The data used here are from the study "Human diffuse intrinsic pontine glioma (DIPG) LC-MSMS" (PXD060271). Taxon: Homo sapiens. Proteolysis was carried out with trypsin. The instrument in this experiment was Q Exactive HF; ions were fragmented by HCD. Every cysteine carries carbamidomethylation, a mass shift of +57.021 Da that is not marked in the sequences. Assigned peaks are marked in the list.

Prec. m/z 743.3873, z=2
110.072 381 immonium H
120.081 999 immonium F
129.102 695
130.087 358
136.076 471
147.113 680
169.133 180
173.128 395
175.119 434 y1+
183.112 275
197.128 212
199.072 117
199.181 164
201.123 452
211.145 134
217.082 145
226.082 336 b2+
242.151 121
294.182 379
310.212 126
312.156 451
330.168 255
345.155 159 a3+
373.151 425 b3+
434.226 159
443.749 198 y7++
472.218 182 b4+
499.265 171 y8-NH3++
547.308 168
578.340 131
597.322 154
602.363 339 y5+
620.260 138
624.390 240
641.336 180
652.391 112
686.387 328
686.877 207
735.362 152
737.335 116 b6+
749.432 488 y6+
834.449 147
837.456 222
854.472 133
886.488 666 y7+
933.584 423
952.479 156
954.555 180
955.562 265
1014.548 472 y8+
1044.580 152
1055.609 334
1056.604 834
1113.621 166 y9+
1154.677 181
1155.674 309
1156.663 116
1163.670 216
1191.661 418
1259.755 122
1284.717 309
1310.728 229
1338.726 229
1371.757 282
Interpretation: QD[Dehydrated]FVQHFSQIVR [85%]
Elemental formula: C68H100N20O18
Theoretical neutral mass: 1484.7524 Da
Precursor error: +5.1 ppm
Intensity explained: 30%
Backbone bonds with an ion: 7 of 11
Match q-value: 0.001
Protein: Farnesyl pyrophosphate synthase (FDPS, P14324)
Location: 81-92
Protein's organism: Homo sapiens
Stretches of unproven order: Q1-D2, S8-V11